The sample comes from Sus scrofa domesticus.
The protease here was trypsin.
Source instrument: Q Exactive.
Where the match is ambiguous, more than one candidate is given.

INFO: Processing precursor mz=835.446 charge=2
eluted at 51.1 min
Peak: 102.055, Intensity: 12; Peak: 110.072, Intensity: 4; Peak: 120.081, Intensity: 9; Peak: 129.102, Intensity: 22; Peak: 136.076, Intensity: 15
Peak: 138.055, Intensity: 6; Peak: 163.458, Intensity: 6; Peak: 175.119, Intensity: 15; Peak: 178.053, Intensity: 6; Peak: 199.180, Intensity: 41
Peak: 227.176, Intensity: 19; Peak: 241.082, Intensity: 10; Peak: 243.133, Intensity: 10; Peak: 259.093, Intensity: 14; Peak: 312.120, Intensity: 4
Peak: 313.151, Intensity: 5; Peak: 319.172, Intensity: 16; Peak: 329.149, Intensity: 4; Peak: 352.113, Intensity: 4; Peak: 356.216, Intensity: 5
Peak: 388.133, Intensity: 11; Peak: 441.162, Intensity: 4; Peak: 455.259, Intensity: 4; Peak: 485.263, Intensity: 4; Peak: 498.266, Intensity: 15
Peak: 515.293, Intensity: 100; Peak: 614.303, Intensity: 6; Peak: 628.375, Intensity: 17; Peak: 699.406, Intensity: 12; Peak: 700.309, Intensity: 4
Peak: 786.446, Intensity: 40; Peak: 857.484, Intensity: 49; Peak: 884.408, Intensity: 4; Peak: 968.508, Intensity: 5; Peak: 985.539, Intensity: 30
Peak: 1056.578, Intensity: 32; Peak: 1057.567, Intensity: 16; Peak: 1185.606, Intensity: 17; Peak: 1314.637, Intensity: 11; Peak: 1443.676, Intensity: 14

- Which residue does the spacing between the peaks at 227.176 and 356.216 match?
  Gap 129.040: glutamate (E), residue mass 129.043.

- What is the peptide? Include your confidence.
  1) LIEEEAQASAIPVGSR - 99%

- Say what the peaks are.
  102.055 immonium E, 175.119 y1+, 199.180 a2+, 227.176 b2+, 241.082 int EE-H2O, 243.133 int IE, 259.093 int EE, 319.172 y3+, 356.216 b3+, 388.133 int EEE, 485.263 b4+, 498.266 y5-NH3+, 515.293 y5+, 614.303 b5+, 628.375 y6+, 699.406 y7+, 786.446 y8+, 857.484 y9+, 968.508 y10-NH3+, 985.539 y10+, 1056.578 y11+, 1185.606 y12+